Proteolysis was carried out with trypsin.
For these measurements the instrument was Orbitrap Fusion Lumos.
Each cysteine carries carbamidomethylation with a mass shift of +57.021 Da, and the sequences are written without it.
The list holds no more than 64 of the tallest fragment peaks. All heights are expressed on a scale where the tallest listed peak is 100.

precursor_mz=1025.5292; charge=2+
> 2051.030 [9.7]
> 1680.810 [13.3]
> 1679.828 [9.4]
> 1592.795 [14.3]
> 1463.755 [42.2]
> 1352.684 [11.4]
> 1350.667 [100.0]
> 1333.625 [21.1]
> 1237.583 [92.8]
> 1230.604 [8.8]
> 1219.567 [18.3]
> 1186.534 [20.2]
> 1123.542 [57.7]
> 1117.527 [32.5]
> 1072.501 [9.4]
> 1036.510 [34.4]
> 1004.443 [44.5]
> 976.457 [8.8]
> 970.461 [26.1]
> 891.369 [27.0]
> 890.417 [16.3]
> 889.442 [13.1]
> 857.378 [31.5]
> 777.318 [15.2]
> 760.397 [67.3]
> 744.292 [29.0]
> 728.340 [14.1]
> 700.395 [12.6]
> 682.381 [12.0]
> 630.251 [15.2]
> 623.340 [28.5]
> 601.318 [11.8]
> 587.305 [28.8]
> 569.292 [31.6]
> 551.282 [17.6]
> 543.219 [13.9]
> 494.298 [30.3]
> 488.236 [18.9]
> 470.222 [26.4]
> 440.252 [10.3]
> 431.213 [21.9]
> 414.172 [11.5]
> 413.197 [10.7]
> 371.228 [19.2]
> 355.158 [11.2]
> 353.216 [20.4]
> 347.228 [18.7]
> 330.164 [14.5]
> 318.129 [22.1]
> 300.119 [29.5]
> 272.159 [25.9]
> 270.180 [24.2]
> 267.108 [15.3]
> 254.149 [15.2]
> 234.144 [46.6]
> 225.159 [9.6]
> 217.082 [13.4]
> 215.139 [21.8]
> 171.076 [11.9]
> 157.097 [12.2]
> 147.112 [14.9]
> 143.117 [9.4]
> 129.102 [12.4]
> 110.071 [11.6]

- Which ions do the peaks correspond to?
  147.112 y1 | 234.144 y2 | 347.228 y3 | 494.298 y4 | 623.340 y5 | 760.397 y6 | 889.442 y7 | 1036.510 y8 | 1123.542 y9 | 1237.583 y10 | 1350.667 y11 | 1463.755 y12 | 1592.795 y13 | 1679.828 y14 | 157.097 b2 | 270.180 b3 | 371.228 b4 | 587.305 b6 | 1219.567 y10-H2O | 353.216 b4-H2O | 440.252 b5-H2O | 569.292 b6-H2O | 682.381 b7-H2O | 129.102 a2 | 215.139 LT internal | 217.082 SE internal | 254.149 GLT-H2O internal | 267.108 EH internal | 272.159 GLT internal | 300.119 TSE-H2O internal | 318.129 TSE internal | 330.164 SEI internal | 431.213 LTSE internal | 543.219 FEHE internal | 110.071 immonium H

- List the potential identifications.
  VGLTSEILNSFEHEFLSK [99%]

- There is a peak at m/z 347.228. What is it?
  You are looking at y3 at m/z 347.228, which corresponds to the last 3 residues (LSK), charge 1+.